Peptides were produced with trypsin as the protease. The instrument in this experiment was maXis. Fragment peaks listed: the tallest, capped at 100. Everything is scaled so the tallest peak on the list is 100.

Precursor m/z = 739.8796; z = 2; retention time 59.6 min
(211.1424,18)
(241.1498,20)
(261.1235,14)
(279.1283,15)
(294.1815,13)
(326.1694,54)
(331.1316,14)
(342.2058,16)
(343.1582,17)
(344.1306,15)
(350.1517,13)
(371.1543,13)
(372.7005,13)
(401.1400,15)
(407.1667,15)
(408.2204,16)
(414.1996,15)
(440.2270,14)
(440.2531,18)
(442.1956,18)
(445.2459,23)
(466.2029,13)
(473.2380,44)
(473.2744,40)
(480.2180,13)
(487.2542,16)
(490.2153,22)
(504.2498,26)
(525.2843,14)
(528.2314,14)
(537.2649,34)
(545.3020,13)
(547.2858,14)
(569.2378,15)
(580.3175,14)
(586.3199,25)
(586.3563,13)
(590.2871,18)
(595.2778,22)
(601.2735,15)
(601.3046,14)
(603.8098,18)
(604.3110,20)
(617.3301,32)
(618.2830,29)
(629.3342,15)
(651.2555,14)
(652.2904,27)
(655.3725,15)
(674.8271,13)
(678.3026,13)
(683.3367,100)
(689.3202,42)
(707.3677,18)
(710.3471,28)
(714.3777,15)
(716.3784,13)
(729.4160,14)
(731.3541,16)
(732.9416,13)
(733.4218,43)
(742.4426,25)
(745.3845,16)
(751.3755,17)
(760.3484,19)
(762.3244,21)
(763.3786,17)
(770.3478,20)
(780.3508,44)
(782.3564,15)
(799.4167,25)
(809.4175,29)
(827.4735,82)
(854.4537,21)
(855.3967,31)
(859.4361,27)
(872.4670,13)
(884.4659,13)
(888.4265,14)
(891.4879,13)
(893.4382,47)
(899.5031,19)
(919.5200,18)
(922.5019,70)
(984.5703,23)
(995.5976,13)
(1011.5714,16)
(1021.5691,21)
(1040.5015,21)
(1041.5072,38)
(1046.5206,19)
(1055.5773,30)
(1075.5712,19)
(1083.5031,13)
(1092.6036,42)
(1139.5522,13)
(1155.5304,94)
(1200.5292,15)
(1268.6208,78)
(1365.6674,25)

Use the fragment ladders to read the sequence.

Given a precursor m/z of 739.8796 and a charge of 2+, the neutral mass equals 1477.745 Da.

y series, read from the C-terminus, starting from water plus a proton (19.018):
y2 294.1815: +275.1637 = a mass that would fit F + K
y3 408.2204: +114.0389 = N
y4 537.2649: +129.0445 = E
y5 652.2904: +115.0255 = D
y6 780.3508: +128.0604 = Q
y7 893.4382: +113.0874 = L/I
y8 1040.5015: +147.0633 = F
y9 1155.5304: +115.0289 = D
y10 1268.6208: +113.0904 = L/I
y11 1365.6674: +97.0466 = P
Taking the last y ion from MH+ leaves 113.08 = L/I

b ladder (N-terminus first), start = proton (1.007):
b2 211.1424: +210.1351 = a mass that would fit L/I + P
b(n) 586.3199: +375.1775 = a gap, not read here
b(n) 827.4735: +241.1536 = a mass that would fit L/I + Q

What the steps support is LPLDFLQDEN[275.1637 Da]; they leave the rest open. Any L could be I.

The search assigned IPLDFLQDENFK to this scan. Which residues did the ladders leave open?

FK accounts for the 275.1637 gap (calc. 275.163).
Whole peptide: calculated 1477.745 Da, measured 1477.745.

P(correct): 0.99
Annotated peaks: 294.1815 (y2), 408.2204 (y3), 537.2649 (y4), 652.2904 (y5), 780.3508 (y6), 893.4382 (y7), 1040.5015 (y8), 1155.5304 (y9), 1268.6208 (y10), 1365.6674 (y11), 683.3367 (y11²⁺), 211.1424 (b2), 586.3199 (b5), 827.4735 (b7), 674.8271 (y11-NH3²⁺), 731.3541 (precursor-NH3²⁺), 326.1694 (PLD internal), 473.2380 (PLDF internal), 714.3777 (PLDFLQ internal)